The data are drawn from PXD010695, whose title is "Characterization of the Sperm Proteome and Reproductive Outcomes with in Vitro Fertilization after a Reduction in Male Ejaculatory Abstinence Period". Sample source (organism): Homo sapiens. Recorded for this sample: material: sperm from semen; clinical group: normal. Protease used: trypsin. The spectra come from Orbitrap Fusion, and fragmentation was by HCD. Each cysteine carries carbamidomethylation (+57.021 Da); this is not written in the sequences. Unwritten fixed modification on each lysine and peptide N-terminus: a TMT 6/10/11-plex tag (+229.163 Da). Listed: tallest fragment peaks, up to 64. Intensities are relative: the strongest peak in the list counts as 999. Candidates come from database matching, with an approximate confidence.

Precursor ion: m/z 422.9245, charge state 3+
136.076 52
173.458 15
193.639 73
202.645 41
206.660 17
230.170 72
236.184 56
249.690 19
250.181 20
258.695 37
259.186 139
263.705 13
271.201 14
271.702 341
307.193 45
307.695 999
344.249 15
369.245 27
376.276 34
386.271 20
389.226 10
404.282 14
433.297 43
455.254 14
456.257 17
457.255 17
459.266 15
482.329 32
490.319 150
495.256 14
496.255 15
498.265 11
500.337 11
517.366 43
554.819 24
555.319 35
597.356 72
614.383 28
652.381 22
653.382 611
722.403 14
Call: LRDGGYK
ID confidence: tentative
Lower-ranked matches: RLDGGYK (doubtful)
Measured neutral mass: 1265.752 Da
Explained peaks for the leading candidate: 307.695 (b3^2), 653.382 (y4), 597.356 (b3-NH3), 230.170 (cleaved tag), 136.076 (immonium Y), 376.276 (y1), 482.329 (b2-NH3), 614.383 (b3), 250.181 (b2^2)